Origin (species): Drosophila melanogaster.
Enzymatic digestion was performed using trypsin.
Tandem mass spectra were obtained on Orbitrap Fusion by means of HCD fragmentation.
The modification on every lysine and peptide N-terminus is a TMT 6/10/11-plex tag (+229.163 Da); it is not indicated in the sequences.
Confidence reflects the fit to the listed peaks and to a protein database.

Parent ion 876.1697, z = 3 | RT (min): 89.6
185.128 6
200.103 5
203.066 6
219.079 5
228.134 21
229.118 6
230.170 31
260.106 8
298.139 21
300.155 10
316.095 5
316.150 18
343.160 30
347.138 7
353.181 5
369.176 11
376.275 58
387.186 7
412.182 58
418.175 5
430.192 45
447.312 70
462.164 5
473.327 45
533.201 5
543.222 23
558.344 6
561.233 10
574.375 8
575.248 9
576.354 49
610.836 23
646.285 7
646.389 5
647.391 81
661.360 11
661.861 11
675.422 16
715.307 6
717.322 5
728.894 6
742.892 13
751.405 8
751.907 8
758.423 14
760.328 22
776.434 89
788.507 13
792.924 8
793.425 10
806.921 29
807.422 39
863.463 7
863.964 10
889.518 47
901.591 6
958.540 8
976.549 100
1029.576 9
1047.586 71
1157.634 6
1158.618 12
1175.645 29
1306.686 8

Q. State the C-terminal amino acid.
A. Lysine, K.

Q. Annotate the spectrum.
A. 376.275 y1 | 473.327 y2 | 574.375 y3 | 675.422 y4 | 788.507 y5 | 901.591 y6 | 610.836 b6++ | 661.360 b7++ | 742.892 b8++ | 806.921 b9++ | 863.463 b10++ | 976.549 b12++ | 300.155 TTP internal | 230.170 tag ion | 661.861 b7++ iso1 | 807.422 b9++ iso1 | 863.964 b10++ iso1

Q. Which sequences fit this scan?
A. FKQENDTYQLIITTPK, 0.99